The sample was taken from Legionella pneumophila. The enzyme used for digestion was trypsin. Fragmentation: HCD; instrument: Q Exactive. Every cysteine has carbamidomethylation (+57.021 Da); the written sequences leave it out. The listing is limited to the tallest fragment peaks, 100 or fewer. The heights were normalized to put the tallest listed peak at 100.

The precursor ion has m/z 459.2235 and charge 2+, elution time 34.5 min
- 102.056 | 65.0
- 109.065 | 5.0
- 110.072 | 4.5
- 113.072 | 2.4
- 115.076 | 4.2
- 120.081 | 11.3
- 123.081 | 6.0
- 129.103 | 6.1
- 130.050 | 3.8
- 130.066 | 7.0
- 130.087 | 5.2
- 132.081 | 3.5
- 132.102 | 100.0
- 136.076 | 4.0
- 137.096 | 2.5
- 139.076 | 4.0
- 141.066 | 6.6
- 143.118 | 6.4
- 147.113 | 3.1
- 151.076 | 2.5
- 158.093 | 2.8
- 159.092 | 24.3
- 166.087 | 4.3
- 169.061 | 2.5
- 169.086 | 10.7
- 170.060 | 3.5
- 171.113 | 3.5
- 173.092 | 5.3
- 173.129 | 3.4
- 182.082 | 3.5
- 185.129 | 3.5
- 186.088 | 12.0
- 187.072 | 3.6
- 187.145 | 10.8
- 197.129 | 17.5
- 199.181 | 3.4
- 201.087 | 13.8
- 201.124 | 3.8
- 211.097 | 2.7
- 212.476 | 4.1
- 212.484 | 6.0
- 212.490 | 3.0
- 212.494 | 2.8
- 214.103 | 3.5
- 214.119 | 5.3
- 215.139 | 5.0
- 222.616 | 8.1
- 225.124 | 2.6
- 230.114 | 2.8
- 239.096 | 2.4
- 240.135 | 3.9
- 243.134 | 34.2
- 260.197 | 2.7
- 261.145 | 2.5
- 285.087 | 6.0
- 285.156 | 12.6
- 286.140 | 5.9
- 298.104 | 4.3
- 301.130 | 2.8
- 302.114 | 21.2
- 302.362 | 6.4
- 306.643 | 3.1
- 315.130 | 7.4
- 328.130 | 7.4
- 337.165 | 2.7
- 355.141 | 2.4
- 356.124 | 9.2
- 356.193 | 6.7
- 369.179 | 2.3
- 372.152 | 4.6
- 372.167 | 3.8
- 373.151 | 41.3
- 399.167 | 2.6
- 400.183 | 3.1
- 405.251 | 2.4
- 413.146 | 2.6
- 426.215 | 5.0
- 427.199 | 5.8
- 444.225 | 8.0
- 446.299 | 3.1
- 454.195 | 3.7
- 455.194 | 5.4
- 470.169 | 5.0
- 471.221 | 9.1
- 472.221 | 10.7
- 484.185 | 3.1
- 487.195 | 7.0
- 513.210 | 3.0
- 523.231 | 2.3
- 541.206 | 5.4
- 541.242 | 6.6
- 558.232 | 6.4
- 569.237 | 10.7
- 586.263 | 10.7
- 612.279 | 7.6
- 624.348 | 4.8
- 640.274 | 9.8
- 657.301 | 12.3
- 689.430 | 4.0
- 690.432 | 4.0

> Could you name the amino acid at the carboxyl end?
Leucine or isoleucine, i.e. L/I.

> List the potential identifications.
WDAVNAEL (firm)

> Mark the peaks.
[(132.102, "y1"), (102.056, "imm(E)"), (373.151, "b3"), (243.134, "y2-H2O"), (159.092, "imm(W)"), (302.114, "b2"), (285.156, "int(AVN)"), (657.301, "b6"), (586.263, "b5"), (472.221, "b4"), (569.237, "b5-NH3"), (640.274, "b6-NH3"), (444.225, "a4"), (315.130, "int(NAE)"), (356.193, "int(AVNA)"), (286.140, "int(DAV)"), (400.183, "int(DAVN)"), (261.145, "y2"), (355.141, "b3-H2O")]

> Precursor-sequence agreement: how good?
Calculated m/z: 459.2218; error: +3.7 ppm.